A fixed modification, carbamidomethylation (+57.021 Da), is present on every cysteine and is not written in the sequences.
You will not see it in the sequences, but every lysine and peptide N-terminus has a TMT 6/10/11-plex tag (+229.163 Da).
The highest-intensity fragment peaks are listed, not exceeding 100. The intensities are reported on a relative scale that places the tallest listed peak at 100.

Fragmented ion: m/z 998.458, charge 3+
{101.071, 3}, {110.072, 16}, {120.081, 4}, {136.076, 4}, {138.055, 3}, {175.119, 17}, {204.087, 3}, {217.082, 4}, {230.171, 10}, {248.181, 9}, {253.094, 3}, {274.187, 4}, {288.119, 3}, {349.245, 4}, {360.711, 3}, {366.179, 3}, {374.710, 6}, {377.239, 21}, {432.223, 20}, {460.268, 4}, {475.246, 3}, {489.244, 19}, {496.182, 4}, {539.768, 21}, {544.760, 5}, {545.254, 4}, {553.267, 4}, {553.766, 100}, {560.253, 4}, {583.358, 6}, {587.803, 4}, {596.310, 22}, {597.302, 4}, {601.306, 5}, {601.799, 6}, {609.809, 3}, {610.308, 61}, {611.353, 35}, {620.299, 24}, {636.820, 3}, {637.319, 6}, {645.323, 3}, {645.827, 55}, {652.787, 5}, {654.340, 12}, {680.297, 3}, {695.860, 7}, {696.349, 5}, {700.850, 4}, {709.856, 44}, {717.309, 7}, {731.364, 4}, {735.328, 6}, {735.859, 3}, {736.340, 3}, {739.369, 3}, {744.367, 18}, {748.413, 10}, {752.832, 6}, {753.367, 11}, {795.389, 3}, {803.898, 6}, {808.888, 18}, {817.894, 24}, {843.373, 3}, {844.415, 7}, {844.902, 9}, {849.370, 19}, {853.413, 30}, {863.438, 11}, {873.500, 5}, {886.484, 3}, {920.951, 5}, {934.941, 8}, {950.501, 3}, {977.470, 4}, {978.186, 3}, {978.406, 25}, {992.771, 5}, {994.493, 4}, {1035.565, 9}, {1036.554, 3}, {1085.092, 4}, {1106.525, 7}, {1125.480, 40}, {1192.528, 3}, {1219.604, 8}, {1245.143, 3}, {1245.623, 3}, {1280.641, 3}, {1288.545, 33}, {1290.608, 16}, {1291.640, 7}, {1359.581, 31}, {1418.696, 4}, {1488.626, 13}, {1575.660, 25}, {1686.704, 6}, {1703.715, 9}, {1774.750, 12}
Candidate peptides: {"FPHHDNELAQSEAYFENDCWVR": 0.99}
Mods: only the fixed ones
Formula: C130[13C]4H186N35[15N]O41S
Theoretical neutral mass: 2992.3401 Da
Matched intensity: 80%
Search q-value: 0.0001
Stretches of unproven order: P2-H3
Assigned peaks: 101.07 -> immonium Q | 110.07 -> immonium H | 120.08 -> immonium F | 136.08 -> immonium Y | 175.12 -> y(1) | 217.08 -> int(SE) | 230.17 -> tag ion | 253.09 -> int(HD) | 274.19 -> y(2) | 288.12 -> int(SEA) | 349.25 -> a(1) | 374.71 -> b(4)++ | 377.24 -> b(1) | 432.22 -> b(5)++ | 460.27 -> y(3) | 489.24 -> b(6)++ | 496.18 -> int(HDNE) | 544.76 -> b(7)-H2O++ | 545.25 -> b(7)-NH3++ | 553.77 -> b(7)++ | 583.36 -> a(3) | 601.31 -> b(8)-H2O++ | 601.80 -> b(8)-NH3++ | 610.31 -> b(8)++ | 611.35 -> b(3) | 620.30 -> y(4) | 636.82 -> b(9)-H2O++ | 637.32 -> b(9)-NH3++ | 645.83 -> b(9)++ | 680.30 -> y(10)++ | 700.85 -> b(10)-H2O++ | 709.86 -> b(10)++ | 717.31 -> y(5)-H2O | 735.33 -> y(5) | 744.37 -> b(11)-H2O++ | 748.41 -> b(4) | 753.37 -> b(11)++ | 808.89 -> b(12)-H2O++ | 817.89 -> b(12)++ | 844.42 -> b(13)-H2O++ | 844.90 -> b(13)-NH3++ | 849.37 -> y(6) | 853.41 -> b(13)++ | 863.44 -> b(5) | 934.94 -> b(14)++ | 978.41 -> y(7) | 1106.53 -> b(7) | 1125.48 -> y(8) | 1219.60 -> b(8) | 1288.55 -> y(9) | 1359.58 -> y(10) | 1418.70 -> b(10) | 1488.63 -> y(11) | 1575.66 -> y(12) | 1686.70 -> y(13)-NH3 | 1703.72 -> y(13) | 1774.75 -> y(14)

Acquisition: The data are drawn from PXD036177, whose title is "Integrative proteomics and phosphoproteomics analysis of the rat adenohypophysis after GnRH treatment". Organism: Rattus norvegicus. Conditions of this sample: material: adenohypophysis; multiplexed conditions: negative control and GnRH (gonadorelin) treated. Enzyme: trypsin. How were the spectra acquired? On Q Exactive HF, using HCD.